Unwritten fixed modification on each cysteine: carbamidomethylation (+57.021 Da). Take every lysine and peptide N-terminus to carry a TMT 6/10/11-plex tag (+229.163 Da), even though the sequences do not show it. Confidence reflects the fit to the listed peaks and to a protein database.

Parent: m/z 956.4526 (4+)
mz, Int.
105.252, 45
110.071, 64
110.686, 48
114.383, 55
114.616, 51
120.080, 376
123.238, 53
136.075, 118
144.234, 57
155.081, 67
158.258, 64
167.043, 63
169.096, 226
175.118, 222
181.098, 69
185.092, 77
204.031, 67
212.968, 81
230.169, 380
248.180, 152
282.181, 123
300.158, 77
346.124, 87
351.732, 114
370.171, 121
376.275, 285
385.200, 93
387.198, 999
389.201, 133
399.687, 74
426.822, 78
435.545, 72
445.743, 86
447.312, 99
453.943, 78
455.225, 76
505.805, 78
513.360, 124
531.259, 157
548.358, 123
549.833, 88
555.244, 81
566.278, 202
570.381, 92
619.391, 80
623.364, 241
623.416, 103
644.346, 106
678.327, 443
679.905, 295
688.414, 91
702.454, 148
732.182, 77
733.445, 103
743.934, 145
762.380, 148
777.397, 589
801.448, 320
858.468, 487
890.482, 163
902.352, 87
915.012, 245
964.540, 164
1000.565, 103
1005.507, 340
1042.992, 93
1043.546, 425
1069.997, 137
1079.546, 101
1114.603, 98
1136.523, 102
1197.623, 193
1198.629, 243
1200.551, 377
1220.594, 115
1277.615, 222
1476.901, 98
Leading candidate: DGEFVLDSGAGFGAADAGRDPDCGAAAPALFLDPDR, 0.90
Modified residues: only the fixed ones
Formula: C162[13C]4H249N44[15N]O57S
Precursor error: +0.5 ppm
Share of listed intensity explained: 39%
Bond coverage: 12 of 35
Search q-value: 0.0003
Protein match: Protein amnionless (AMN, A0ABI7X4M4)
Taxon: Felis catus
Fragment annotation: y1 175.118, y3 387.198, y6 762.380, y9 1043.546, y20^2 1042.992, b3 531.259, b4 678.327, b5 777.397, b6 890.482, b7 1005.507, b10 1220.594, b11 1277.615, y3-17 370.171, int. PAL 282.181, imm. F 120.080, whole tag 230.169

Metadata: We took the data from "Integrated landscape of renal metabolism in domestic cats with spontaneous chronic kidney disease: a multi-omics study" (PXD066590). In terms of species, the sample is from Felis catus. Conditions of this sample: material: kidney cortex. Protein cleavage by trypsin. Tandem mass spectra were obtained on Orbitrap Fusion Lumos.